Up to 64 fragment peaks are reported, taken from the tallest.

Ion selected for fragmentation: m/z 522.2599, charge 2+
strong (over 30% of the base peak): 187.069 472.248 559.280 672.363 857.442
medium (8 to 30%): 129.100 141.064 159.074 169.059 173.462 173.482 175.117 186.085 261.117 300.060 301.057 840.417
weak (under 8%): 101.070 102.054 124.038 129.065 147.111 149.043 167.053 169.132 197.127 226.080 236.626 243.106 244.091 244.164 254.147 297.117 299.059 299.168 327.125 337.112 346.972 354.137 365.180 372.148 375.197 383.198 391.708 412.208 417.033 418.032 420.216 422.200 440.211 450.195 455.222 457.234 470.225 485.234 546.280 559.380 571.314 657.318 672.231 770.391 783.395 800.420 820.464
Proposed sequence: GEGQLSPAER (prob. 99%)
Intensity explained: 69%
Cleavages seen: 7 of 9
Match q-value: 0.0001
Fragment ions: 101.070 imm(Q) | 102.054 imm(E) | 159.074 a2 | 169.059 b2-H2O | 175.117 y1 | 186.085 int GQ | 187.069 b2 | 226.080 b3-H2O | 244.091 b3 | 299.168 int GQL | 354.137 b4-H2O | 372.148 b4 | 375.197 y3 | 391.708 y7-H2O(2+) | 420.216 y8-H2O(2+) | 455.222 y4-NH3 | 457.234 a5 | 472.248 y4 | 485.234 b5 | 559.280 y5 | 672.363 y6 | 783.395 y7-NH3 | 800.420 y7 | 840.417 y8-NH3 | 857.442 y8

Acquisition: Sample organism: Labeo rohita. Conditions of this sample: material: intestine tissue; treatment: vehicle (PBS injection); time: 48 hours post infection. The enzyme used for digestion was trypsin. The mass spectrometer used was Orbitrap Fusion, with HCD as the fragmentation method.